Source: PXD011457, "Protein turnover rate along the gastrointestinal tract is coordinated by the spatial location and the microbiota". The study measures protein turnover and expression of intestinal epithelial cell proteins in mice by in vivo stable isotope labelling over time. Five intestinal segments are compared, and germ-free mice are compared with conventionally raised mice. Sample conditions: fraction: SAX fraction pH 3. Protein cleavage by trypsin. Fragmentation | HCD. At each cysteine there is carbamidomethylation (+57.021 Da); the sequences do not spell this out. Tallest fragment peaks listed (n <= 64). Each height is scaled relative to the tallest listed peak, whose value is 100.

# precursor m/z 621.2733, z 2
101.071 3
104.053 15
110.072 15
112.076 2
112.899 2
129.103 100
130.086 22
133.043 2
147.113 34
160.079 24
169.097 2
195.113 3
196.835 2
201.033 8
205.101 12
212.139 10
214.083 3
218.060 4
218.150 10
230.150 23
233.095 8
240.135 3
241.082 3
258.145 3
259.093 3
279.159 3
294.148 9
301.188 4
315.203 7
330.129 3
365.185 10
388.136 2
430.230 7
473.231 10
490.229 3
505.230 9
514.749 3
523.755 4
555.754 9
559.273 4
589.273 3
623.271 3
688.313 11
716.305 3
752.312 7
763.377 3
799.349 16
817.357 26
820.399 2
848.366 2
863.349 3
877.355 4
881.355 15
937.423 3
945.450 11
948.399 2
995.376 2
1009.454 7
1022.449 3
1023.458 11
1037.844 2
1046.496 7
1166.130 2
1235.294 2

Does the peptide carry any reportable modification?
The answer is yes: oxidation on M9.

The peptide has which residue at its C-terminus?
That is lysine (K).

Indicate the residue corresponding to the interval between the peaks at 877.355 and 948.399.
Gap: 71.044 | Match: alanine (A) | Residue mass: 71.037

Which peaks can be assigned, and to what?
y1-18: 129.103
y1: 147.113
y7-64: 817.357
y2-64: 230.150
y1-17: 130.086
y7: 881.355
immonium M: 104.053
a2: 205.101
y6-64: 688.313
y8-64: 945.450
y8-64^2: 473.231
y3: 365.185
y9^2: 555.754
y2: 294.148
y8^2: 505.230
b2: 233.095
y9-64: 1046.496
y6: 752.312
y4-64: 430.230
y8: 1009.454
b7: 877.355
y9-64^2: 523.755
y3-64: 301.188
y5-64: 559.273
y7-18: 863.349
internal-EEA: 330.129
y5: 623.271
p-64^2: 589.273
b4: 490.229
b8: 948.399
internal-EEE: 388.136

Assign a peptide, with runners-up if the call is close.
MTKEEEEAM[+15.9949]K
Conf.: very high, 99%
Other contenders: none

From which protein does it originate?
Sodium/glucose cotransporter 1 (Slc5a1, Q8C3K6), residues 621 to 630.

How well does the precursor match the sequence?
The expected m/z is 621.2730, making the error +0.4 ppm.

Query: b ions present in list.
b2, b4, b7 and b8.